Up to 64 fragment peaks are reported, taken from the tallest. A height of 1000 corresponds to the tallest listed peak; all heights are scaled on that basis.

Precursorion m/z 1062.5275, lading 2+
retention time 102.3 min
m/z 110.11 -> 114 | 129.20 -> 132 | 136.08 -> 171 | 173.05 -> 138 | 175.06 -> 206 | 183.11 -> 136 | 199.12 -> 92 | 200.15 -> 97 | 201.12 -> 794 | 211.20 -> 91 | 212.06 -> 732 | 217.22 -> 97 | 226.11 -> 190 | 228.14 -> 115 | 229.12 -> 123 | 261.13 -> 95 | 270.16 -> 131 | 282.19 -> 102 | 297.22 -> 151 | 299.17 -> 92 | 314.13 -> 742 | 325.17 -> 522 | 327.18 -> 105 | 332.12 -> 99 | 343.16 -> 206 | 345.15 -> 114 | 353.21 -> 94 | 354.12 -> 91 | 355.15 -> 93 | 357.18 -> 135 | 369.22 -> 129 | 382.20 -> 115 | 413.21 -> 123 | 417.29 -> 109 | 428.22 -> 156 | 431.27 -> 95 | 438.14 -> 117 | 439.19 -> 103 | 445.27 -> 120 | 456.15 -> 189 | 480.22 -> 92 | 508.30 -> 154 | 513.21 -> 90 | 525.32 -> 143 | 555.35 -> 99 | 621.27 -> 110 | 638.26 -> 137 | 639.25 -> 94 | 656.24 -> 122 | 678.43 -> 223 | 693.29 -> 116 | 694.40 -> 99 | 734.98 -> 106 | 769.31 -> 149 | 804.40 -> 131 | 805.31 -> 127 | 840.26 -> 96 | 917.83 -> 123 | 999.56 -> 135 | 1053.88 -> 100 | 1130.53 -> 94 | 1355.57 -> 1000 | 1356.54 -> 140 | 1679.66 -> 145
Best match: GE[Methyl]IMPNIPQMSAFWYAVR
Conf.: high, 90%
Mods: methylation on E2; Formula: C98H146N24O25S2; Theoretical neutral mass: 2123.0332 Da; Matched intensity: 45%; Bonds covered: 10 of 17; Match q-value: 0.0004; Precursor neutral mass: 2123.040 Da; Order taken from the database: G1-E2, P5-N6, P8-Q9, S11-W14, A16-V17
Matched peaks: 175.06 = y1 | 345.15 = y3 | 508.30 = y4 | 999.56 = y8 | 1130.53 = y9 | 1355.57 = y11 | 678.43 = y11²⁺ | 734.98 = y12²⁺ | 1679.66 = y14 | 201.12 = b2 | 314.13 = b3 | 445.27 = b4 | 656.24 = b6 | 769.31 = b7 | 327.18 = y3-H2O | 183.11 = b2-H2O | 638.26 = b6-H2O | 173.05 = a2 | 136.08 = immonium Y | 1356.54 = y11+i

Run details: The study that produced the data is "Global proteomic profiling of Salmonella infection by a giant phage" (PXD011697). Derived from Salmonella phage SPN3US. Experimental condition: material: cells; medium: M9CA medium with glucose. Digestion: trypsin. Mass spectrometer: Orbitrap Fusion Lumos. Fragments were measured at unit resolution, so match them within 0.5 m/z.